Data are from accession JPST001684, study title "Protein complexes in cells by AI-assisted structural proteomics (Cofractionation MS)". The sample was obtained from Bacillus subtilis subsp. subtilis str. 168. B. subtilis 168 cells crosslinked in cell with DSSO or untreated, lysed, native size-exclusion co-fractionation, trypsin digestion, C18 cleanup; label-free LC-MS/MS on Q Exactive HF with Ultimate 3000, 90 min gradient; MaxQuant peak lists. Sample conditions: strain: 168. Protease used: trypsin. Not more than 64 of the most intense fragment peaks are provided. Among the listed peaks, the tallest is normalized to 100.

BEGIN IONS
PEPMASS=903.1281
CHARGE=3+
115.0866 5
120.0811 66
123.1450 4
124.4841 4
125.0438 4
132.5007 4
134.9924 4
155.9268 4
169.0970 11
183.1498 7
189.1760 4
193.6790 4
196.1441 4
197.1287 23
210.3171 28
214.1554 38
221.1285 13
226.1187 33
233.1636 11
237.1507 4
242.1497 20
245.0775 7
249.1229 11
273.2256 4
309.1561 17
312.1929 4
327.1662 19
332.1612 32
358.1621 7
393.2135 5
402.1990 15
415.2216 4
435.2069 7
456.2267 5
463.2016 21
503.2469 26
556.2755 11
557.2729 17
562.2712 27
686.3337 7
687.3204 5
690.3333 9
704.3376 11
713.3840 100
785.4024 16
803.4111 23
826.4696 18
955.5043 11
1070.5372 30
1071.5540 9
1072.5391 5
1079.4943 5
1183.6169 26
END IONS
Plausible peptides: {"QLPAYMVPQTFTFLDELPLTTN(-nh3)GK": 0.25, "QLPAYMVPQTFTFLDEIPLTTN(-nh3)GK": 0.10}
I/L variants: identical fragment masses.
Annotation (first sequence):
- 402.1990: y4
- 503.2469: y5
- 713.3840: y7
- 826.4696: y8
- 955.5043: y9
- 1070.5372: y10
- 1183.6169: y11
- 242.1497: b2
- 704.3376: b6
- 803.4111: b7
- 393.2135: b4-NH3
- 556.2755: b5-NH3
- 686.3337: b6-H2O
- 687.3204: b6-NH3
- 785.4024: b7-H2O
- 214.1554: a2
- 169.0970: internal-PA
- 197.1287: internal-VP
- 221.1285: internal-TF-CO
- 226.1187: internal-PQ
- 245.0775: internal-DE
- 249.1229: internal-TF
- 309.1561: internal-PQT-H2O
- 312.1929: internal-PLT
- 327.1662: internal-PQT
- 332.1612: internal-PAY
- 358.1621: internal-LDE
- 456.2267: internal-MVPQ
- 463.2016: internal-PAYM
- 562.2712: internal-PAYMV
- 120.0811: immonium F